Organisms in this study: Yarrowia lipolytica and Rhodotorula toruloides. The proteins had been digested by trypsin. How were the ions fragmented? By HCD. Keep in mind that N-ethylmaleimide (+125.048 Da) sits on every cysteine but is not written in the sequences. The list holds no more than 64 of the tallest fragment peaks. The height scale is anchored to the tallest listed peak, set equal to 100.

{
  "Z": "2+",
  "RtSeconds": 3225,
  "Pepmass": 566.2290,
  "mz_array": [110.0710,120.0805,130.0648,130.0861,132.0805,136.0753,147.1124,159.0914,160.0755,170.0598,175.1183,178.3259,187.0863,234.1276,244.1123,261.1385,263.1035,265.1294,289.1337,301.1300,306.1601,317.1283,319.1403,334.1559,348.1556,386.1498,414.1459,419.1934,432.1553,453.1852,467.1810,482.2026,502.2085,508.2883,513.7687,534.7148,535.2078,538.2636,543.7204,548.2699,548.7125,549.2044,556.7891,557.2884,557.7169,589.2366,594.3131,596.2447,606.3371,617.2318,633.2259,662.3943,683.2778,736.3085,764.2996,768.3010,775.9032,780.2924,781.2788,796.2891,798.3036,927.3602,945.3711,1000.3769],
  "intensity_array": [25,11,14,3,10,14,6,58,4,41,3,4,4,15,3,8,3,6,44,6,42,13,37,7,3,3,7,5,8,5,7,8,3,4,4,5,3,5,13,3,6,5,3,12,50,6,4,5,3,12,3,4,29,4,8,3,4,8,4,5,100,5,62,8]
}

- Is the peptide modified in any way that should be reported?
  None.

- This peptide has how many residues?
  It contains 8 residues.

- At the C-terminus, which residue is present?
  Y, that is, tyrosine.

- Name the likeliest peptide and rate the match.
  {"WFDSNYHY": 0.99}

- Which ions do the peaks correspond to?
  319.14 (y2 +HY); 482.20 (y3 +Y); 596.24 (y4 +N); 683.28 (y5 +S); 798.30 (y6 +D); 945.37 (y7 +F); 334.16 (b2 +WF); 301.13 (y2-H2O); 780.29 (y6-H2O); 781.28 (y6-NH3); 927.36 (y7-H2O); 633.23 (b5-NH3); 796.29 (b6-NH3); 467.18 (b7-NH3^2); 306.16 (a2); 557.72 (parent-NH3^2); 263.10 (int FD); 110.07 (imm(H)); 120.08 (imm(F)); 136.08 (imm(Y)); 159.09 (imm(W))

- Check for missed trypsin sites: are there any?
  No missed sites.

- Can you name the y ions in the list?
  y2, y3, y4, y5, y6 and y7.

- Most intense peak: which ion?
  The ion at m/z 798.3036 is y6, corresponding to the last 6 residues (DSNYHY), charge 1+.